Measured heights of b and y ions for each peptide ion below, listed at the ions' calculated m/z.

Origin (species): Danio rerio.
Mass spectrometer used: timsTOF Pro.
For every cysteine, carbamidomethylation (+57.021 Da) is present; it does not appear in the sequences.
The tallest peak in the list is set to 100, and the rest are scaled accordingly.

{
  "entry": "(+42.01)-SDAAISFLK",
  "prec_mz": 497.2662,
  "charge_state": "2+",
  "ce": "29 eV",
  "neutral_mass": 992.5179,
  "msms": {"245.077": [32, "b2+"],"260.197": [23, "y2+"],"316.114": [37, "b3+"],"387.151": [13, "b4+"],"407.265": [33, "y3+"],"494.297": [78, "y4+"],"500.235": [12, "b5+"],"587.267": [19, "b6+"],"607.381": [44, "y5+"],"678.419": [100, "y6+"],"749.456": [21, "y7+"],"864.483": [19, "y8+"]}
}

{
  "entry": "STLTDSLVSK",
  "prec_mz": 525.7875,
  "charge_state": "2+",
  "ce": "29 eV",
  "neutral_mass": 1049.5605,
  "msms": {"234.145": [14, "y2+"],"302.171": [52, "b3+"],"333.213": [15, "y3+"],"403.219": [32, "b4+"],"446.297": [28, "y4+"],"533.329": [28, "y5+"],"605.278": [23, "b6+"],"648.356": [25, "y6+"],"718.362": [13, "b7+"],"749.404": [100, "y7+"],"862.488": [54, "y8+"],"963.536": [8, "y9+"]}
}

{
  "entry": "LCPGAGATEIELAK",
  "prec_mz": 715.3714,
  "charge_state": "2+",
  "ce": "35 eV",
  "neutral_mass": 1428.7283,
  "msms": {"218.150": [52, "y2+"],"274.122": [24, "b2+"],"331.234": [11, "y3+"],"428.196": [11, "b4+"],"460.277": [80, "y4+"],"499.233": [41, "b5+"],"556.255": [11, "b6+"],"573.361": [100, "y5+"],"627.292": [11, "b7+"],"702.403": [36, "y6+"],"803.451": [52, "y7+"],"874.488": [43, "y8+"],"931.509": [63, "y9+"],"970.466": [28, "b10+"],"1002.547": [77, "y10+"],"1059.568": [52, "y11+"],"1156.621": [69, "y12+"]}
}

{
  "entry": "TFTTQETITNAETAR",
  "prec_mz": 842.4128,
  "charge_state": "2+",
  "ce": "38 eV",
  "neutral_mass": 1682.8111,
  "msms": {"249.123": [28, "b2+"],"347.204": [52, "y3+"],"350.171": [62, "b3+"],"451.219": [79, "b4+"],"476.246": [55, "y4+"],"547.283": [91, "y5+"],"579.277": [53, "b5+"],"661.326": [86, "y6+"],"708.320": [23, "b6+"],"762.374": [61, "y7+"],"809.368": [20, "b7+"],"875.458": [100, "y8+"],"922.452": [39, "b8+"],"976.506": [61, "y9+"],"1023.499": [41, "b9+"],"1105.548": [46, "y10+"],"1137.542": [11, "b10+"],"1233.607": [23, "y11+"],"1334.655": [10, "y12+"],"1435.702": [41, "y13+"]}
}

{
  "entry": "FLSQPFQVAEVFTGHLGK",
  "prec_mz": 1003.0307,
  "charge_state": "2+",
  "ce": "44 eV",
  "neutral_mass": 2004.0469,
  "msms": {"261.160": [12, "b2+"],"317.218": [66, "y3+"],"348.192": [35, "b3+"],"476.250": [100, "b4+"],"511.299": [38, "y5+"],"573.303": [7, "b5+"],"612.346": [48, "y6+"],"720.372": [31, "b6+"],"759.415": [79, "y7+"],"848.430": [70, "b7+"],"858.483": [66, "y8+"],"947.499": [20, "b8+"],"987.526": [7, "y9+"],"1018.536": [9, "b9+"],"1058.563": [7, "y10+"],"1147.578": [7, "b10+"],"1157.631": [33, "y11+"],"1246.647": [33, "b11+"],"1285.690": [7, "y12+"],"1432.758": [20, "y13+"],"1529.811": [37, "y14+"]}
}

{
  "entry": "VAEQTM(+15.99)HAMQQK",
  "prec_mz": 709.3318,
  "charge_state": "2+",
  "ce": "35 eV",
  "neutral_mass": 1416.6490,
  "msms": {"275.171": [41, "y2+"],"300.155": [40, "b3+"],"403.230": [55, "y3+"],"428.214": [67, "b4+"],"529.262": [60, "b5+"],"534.270": [100, "y4+"],"605.308": [69, "y5+"],"676.297": [17, "b6+"],"742.366": [47, "y6+"],"884.393": [76, "b8+"],"889.402": [78, "y7+"],"990.450": [43, "y8+"],"1015.434": [45, "b9+"],"1143.492": [17, "b10+"],"1271.551": [33, "b11+"]}
}

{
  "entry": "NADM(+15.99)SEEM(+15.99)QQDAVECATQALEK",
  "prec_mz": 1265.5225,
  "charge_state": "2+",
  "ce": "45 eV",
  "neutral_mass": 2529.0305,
  "msms": {"276.155": [52, "y2+"],"389.239": [61, "y3+"],"448.150": [100, "b4+"],"460.277": [81, "y4+"],"535.182": [65, "b5+"],"588.335": [55, "y5+"],"664.224": [63, "b6+"],"689.383": [77, "y6+"],"760.420": [15, "y7+"],"793.267": [55, "b7+"],"920.451": [65, "y8+"],"1049.493": [47, "y9+"],"1068.361": [81, "b9+"],"1148.562": [16, "y10+"],"1334.626": [18, "y12+"]}
}

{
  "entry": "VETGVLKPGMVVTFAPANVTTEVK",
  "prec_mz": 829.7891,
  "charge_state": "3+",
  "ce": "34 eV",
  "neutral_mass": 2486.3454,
  "msms": {"229.118": [7, "b2+"],"246.181": [6, "y2+"],"330.166": [7, "b3+"],"375.224": [8, "y3+"],"387.187": [9, "b4+"],"395.719": [10, "y7++"],"412.747": [14, "b8++"],"431.237": [10, "y8++"],"476.271": [5, "y4+"],"479.764": [23, "y9++"],"486.256": [9, "b5+"],"506.778": [12, "b10++"],"515.282": [29, "y10++"],"556.313": [9, "b11++"],"577.319": [14, "y5+"],"588.817": [9, "y11++"],"599.340": [17, "b6+"],"605.847": [18, "b12++"],"639.340": [8, "y12++"],"656.371": [39, "b13++"],"676.388": [11, "y6+"],"727.435": [21, "b7+"],"729.905": [8, "b14++"],"765.423": [17, "b15++"],"790.430": [9, "y7+"],"813.950": [10, "b16++"],"824.488": [6, "b8+"],"832.440": [16, "y16++"],"861.468": [14, "y8+"],"880.966": [9, "y17++"],"881.509": [3, "b9+"],"945.014": [5, "y18++"],"956.024": [5, "b19++"],"958.520": [100, "y9+"],"1001.556": [12, "y19++"],"1012.550": [9, "b10+"],"1029.557": [13, "y10+"],"1079.601": [8, "y21++"],"1111.618": [10, "b11+"],"1121.593": [2, "b22++"],"1130.125": [7, "y22++"],"1171.127": [7, "b23++"],"1176.626": [9, "y11+"],"1194.646": [10, "y23++"],"1210.686": [5, "b12+"],"1277.674": [2, "y12+"],"1311.734": [10, "b13+"],"1529.840": [5, "b15+"]}
}